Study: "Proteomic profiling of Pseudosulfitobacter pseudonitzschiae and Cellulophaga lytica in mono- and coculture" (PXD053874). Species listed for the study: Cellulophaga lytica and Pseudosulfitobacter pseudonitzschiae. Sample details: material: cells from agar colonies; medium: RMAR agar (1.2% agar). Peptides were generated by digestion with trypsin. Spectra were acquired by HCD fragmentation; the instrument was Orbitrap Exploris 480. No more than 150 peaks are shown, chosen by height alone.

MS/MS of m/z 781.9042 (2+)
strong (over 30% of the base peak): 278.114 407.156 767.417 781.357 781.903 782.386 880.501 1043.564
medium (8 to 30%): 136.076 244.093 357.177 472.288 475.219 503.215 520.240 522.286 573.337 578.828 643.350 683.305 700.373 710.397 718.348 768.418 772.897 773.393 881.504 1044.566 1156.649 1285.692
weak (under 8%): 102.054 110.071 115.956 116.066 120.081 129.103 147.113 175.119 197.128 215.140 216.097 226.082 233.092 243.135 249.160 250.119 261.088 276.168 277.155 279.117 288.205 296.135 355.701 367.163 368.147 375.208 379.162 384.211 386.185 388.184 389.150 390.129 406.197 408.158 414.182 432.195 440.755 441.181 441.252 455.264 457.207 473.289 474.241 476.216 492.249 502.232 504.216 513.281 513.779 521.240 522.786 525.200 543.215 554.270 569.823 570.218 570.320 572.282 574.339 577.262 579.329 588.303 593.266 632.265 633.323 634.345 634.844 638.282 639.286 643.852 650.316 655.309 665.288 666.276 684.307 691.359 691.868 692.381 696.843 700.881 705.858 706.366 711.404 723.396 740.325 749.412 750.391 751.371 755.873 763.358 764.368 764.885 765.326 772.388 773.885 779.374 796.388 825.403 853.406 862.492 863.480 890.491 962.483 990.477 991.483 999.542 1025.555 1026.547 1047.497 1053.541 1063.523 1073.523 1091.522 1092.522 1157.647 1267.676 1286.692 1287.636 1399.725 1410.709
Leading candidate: YNEIYIGHTPVTR, near certain
Modified residues: none
Molecular formula: C71H107N19O21
Calculated monoisotopic mass: 1561.7889 Da
Precursor mass error: +3.2 ppm
Share of listed intensity explained: 81%
Cleavages seen: 11 of 12
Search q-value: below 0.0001
Source protein: Metallophosphoesterase (Celly_1132, F0RFL2)
Precursor neutral mass: 1561.794 Da
Explained peaks:
175.12 → y1
276.17 → y2
472.29 → y4
573.34 → y5
710.40 → y6
355.70 → y6(2+)
767.42 → y7
384.21 → y7(2+)
880.50 → y8
440.76 → y8(2+)
1043.56 → y9
522.29 → y9(2+)
1156.65 → y10
578.83 → y10(2+)
1285.69 → y11
643.35 → y11(2+)
1399.73 → y12
700.37 → y12(2+)
278.11 → b2
407.16 → b3
520.24 → b4
683.31 → b5
796.39 → b6
853.41 → b7
990.48 → b8
1091.52 → b9
1287.64 → b11
455.26 → y4-NH3
692.38 → y6-H2O
749.41 → y7-H2O
750.39 → y7-NH3
375.21 → y7-H2O(2+)
862.49 → y8-H2O
863.48 → y8-NH3
1025.56 → y9-H2O
513.28 → y9-H2O(2+)
569.82 → y10-H2O(2+)
1267.68 → y11-H2O
634.35 → y11-H2O(2+)
691.36 → y12-H2O(2+)
261.09 → b2-NH3
389.15 → b3-H2O
390.13 → b3-NH3
502.23 → b4-H2O
503.22 → b4-NH3
665.29 → b5-H2O
666.28 → b5-NH3
250.12 → a2
379.16 → a3
492.25 → a4
655.31 → a5
1063.52 → a9
772.90 → p-H2O(2+)
781.90 → p(2+)
197.13 → int. PV
215.14 → int. EI-CO
216.10 → int. NE-CO
226.08 → int. NE-H2O
243.14 → int. EI
244.09 → int. NE
249.16 → int. IY-CO
277.16 → int. IY
296.14 → int. GHT
357.18 → int. NEI
388.18 → int. EIY-H2O
406.20 → int. EIY
102.05 → immonium E
110.07 → immonium H
136.08 → immonium Y
279.12 → b2 isotope
408.16 → b3 isotope
473.29 → y4 isotope
504.22 → b4-NH3 isotope
513.78 → y9-H2O(2+) isotope
521.24 → b4 isotope
522.79 → y9(2+) isotope
570.32 → y10-H2O(2+) isotope
574.34 → y5 isotope
579.33 → y10(2+) isotope
634.84 → y11-H2O(2+) isotope
643.85 → y11(2+) isotope
684.31 → b5 isotope
700.88 → y12(2+) isotope
711.40 → y6 isotope
768.42 → y7 isotope
773.39 → p-H2O(2+) isotope
881.50 → y8 isotope
991.48 → b8 isotope
1044.57 → y9 isotope
1092.52 → b9 isotope
1157.65 → y10 isotope
1286.69 → y11 isotope